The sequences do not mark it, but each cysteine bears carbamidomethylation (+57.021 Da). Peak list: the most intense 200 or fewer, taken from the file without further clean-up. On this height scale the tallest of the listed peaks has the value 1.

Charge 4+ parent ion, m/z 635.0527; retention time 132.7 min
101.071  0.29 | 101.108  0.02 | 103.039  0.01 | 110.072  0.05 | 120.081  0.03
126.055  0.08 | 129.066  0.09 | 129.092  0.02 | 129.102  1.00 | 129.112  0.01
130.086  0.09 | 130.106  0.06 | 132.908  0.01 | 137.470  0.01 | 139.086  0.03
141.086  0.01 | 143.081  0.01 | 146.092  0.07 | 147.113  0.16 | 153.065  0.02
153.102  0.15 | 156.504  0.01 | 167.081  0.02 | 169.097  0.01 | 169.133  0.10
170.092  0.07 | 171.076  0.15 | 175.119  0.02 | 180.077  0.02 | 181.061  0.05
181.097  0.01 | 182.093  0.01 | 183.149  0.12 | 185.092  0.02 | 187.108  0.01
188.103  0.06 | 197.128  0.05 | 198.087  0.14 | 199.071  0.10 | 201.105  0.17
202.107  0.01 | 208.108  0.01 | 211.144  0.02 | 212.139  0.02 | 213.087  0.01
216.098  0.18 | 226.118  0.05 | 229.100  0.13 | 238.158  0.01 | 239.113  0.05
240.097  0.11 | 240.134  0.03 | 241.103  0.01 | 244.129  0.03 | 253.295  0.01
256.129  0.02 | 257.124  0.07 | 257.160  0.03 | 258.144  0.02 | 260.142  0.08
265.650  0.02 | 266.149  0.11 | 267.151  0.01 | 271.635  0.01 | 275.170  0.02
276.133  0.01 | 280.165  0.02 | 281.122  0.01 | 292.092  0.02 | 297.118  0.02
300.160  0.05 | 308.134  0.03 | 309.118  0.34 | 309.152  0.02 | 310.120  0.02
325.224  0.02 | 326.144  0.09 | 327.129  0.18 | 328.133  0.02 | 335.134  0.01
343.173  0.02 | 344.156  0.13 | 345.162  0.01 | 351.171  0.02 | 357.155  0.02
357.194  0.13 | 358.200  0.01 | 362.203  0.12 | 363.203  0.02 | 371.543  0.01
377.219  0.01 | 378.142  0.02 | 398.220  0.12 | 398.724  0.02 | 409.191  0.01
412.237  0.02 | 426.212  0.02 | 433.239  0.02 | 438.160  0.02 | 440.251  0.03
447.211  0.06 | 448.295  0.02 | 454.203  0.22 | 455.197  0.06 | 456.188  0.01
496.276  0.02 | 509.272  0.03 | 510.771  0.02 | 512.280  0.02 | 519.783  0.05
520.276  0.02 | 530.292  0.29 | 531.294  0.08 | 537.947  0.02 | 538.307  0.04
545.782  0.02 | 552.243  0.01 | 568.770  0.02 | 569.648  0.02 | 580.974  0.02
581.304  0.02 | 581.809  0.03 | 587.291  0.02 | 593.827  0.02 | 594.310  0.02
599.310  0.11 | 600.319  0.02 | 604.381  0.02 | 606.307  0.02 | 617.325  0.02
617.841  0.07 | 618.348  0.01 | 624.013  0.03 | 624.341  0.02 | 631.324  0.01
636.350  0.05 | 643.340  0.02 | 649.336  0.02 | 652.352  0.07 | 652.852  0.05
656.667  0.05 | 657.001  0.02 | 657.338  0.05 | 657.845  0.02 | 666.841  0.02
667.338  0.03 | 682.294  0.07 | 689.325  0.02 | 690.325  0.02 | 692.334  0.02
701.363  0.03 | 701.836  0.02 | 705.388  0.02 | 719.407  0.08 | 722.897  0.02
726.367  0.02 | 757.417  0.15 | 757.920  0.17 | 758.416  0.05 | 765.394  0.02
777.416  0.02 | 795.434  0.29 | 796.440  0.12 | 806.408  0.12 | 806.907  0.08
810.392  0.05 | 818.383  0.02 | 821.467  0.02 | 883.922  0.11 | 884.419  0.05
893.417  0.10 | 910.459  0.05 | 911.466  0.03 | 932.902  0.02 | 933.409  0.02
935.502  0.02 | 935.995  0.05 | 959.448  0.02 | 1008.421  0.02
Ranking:
1) QSQQPMKPIS(+79.97)PVKDPVS(+79.97)PASQK (99%)
Mods: phosphorylation on S10 and phosphorylation on S17
Molecular formula: C103H175N29O39P2S
Bonds covered: 10 of 21
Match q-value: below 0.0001
Taxon: Homo sapiens
Observed mass: 2536.182 Da
Order not fixed by the main ion series: Q1-S2, P5-V12, K13-D14, P15-S17
Peak annotations: 101.071 = a1; 101.108 = immonium K; 129.102 = y1-H2O; 130.086 = y1-NH3; 130.106 = y1-H2O+i; 147.113 = y1; 169.097 = int PA; 169.133 = int PV-CO; 183.149 = int PI-CO; 185.092 = int DP-CO; 188.103 = a2; 197.128 = int PV; 198.087 = b2-H2O; 199.071 = b2-NH3; 201.105 = int PM-CO; 202.107 = int PM-CO+i; 211.144 = int PI; 213.087 = int DP; 216.098 = b2; 226.118 = int QP; 229.100 = int PM; 244.129 = int KD; 256.129 = int PAS; 257.124 = int QQ; 257.160 = y2-H2O; 258.144 = y2-NH3; 260.142 = int MK; 265.650 = y5(2+); 275.170 = y2; 300.160 = y6-H3PO4(2+); 325.224 = int PVK; 326.144 = b3-H2O; 327.129 = b3-NH3; 328.133 = b3-NH3+i; 344.156 = b3; 345.162 = b3+i; 357.194 = int PMK; 358.200 = int PMK+i; 362.203 = y3; 363.203 = y3+i; 378.142 = int PIS(+79.97); 398.220 = y8-H3PO4(2+); 398.724 = y8-H3PO4(2+)+i; 433.239 = y4; 440.251 = int PVKD; 447.211 = y8(2+); 454.203 = b4-H2O; 510.771 = b9-H2O(2+); 512.280 = y5-H2O; 530.292 = y5; 531.294 = y5+i; 552.243 = b5-NH3; 568.770 = y10(2+); 599.310 = y6-H3PO4; 600.319 = y6-H3PO4+i; 617.841 = y12-H3PO4(2+); 618.348 = y12-H3PO4(2+)+i; 682.294 = b6-H2O; 689.325 = y18(3+); 692.334 = b12-H2O(2+); 795.434 = y8-H3PO4; 796.440 = y8-H3PO4+i; 806.408 = y15-H3PO4(2+); 806.907 = y15-H3PO4(2+)+i; 810.392 = b7-H2O; 893.417 = y8; 910.459 = y9-H3PO4; 911.466 = y9-H3PO4+i

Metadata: Organism of origin: Homo sapiens. Sample details: health: multiple myeloma; strain: AMO-1; extract: phosphopeptide enrichment (Fe3+-IMAC). The peptides come from proteins digested with trypsin. For these measurements the instrument was Q Exactive Plus and fragmentation was done by HCD.